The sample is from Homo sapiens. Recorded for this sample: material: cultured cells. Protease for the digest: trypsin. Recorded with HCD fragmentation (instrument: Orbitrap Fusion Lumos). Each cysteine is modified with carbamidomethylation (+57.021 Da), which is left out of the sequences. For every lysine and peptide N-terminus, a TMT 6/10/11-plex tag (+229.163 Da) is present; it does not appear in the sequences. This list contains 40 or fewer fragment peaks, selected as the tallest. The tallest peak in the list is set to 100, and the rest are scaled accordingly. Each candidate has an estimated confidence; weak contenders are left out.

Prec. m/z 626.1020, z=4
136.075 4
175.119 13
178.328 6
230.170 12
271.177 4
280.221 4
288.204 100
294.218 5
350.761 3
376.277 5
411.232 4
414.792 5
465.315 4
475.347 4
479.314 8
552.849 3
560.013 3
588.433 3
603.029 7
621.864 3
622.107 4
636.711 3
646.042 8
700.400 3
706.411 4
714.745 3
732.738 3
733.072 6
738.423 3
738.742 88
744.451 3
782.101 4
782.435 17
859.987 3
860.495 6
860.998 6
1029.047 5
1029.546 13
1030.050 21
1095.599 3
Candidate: KLQEFSKEEEYDIR
P(correct): 99%
Not ruled out: none
PTMs: only the fixed ones
Elemental formula: C104[13C]12H184N23[15N]3O34
Precursor error: +0.3 ppm
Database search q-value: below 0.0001
Neutral mass: 2500.379 Da
Residues the ladder does not order: S6-E8
Fragment ions:
175.119 → y1
288.204 → y2
294.218 → b1^2+
350.761 → b2^2+
414.792 → b3^2+
479.314 → b4^2+
552.849 → b5^2+
560.013 → b8^3+
603.029 → b9^3+
646.042 → b10^3+
700.400 → b11^3+
738.742 → b12^3+
271.177 → y2-NH3
136.075 → Y immonium
230.170 → tag ion